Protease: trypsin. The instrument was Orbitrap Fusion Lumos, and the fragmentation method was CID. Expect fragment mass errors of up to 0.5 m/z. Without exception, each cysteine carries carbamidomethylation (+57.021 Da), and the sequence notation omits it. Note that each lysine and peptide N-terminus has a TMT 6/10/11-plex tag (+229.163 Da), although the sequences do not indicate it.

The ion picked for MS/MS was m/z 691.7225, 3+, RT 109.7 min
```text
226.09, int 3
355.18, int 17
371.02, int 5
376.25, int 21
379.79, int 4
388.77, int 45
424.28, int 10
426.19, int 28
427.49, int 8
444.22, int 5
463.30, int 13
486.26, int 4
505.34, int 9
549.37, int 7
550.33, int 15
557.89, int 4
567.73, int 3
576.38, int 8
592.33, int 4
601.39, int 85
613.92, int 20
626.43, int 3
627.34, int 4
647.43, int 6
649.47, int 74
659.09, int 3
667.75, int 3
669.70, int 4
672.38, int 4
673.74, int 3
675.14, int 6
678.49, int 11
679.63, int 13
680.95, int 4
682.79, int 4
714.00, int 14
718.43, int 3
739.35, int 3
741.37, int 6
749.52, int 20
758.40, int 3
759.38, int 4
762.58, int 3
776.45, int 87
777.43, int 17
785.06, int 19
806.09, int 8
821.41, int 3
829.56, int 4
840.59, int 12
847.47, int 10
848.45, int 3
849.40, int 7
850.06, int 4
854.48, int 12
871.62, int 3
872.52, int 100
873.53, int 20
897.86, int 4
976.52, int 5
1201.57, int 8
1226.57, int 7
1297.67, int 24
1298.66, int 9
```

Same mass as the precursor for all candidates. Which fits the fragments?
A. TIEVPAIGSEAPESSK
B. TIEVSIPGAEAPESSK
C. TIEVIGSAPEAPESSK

Option B, TIEVSIPGAEAPESSK.

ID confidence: secure
Fragment assignments: 376.25 [y1] | 388.77 [y5++] | 424.28 [y6++] | 426.19 [b2-H2O] | 444.22 [b2] | 463.30 [y2] | 549.37 [b9++] | 550.33 [y3] | 592.33 [y10-H2O++] | 601.39 [y10++] | 613.92 [b10++] | 649.47 [b11++] | 672.38 [b4] | 758.40 [y5-H2O] | 762.58 [b13++] | 776.45 [y5] | 777.43 [y5 iso1] | 806.09 [b14++] | 840.59 [b15-H2O++] | 847.47 [y6] | 848.45 [y6 iso1] | 849.40 [b15++] | 854.48 [b6-H2O] | 872.52 [b6] | 873.53 [b6 iso1] | 976.52 [y7] | 1201.57 [y10] | 1226.57 [b10] | 1297.67 [b11] | 1298.66 [b11 iso1]